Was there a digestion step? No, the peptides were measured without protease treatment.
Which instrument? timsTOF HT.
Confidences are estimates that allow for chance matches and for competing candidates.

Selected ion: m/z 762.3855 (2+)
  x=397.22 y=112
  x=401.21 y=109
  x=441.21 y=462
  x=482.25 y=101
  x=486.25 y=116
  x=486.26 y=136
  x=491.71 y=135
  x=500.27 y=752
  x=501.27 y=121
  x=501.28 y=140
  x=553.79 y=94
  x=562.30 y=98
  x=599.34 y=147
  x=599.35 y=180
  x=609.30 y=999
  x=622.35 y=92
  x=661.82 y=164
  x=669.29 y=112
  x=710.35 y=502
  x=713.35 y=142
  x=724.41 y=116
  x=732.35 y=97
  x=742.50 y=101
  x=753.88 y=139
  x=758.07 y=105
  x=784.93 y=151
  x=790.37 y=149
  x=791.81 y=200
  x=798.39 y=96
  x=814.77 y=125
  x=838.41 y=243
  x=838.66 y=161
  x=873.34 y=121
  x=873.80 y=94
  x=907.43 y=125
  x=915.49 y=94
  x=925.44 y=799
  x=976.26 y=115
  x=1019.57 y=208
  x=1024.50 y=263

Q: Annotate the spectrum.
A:
441.21  y4
609.30  y6 +PA
710.35  y7 +T
838.41  y8 +Q
925.44  y9 +S
1024.50  y10 +V
562.30  y11++ +V
401.21  b4
500.27  b5 +V
599.34  b6 +V
915.49  b9 +SQT
907.43  y9-H2O
553.79  y11-NH3++
661.82  y13-NH3++
482.25  b5-H2O
753.88  prec-NH3++

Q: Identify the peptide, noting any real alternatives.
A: AISEVVSQTPAPSTH [99%]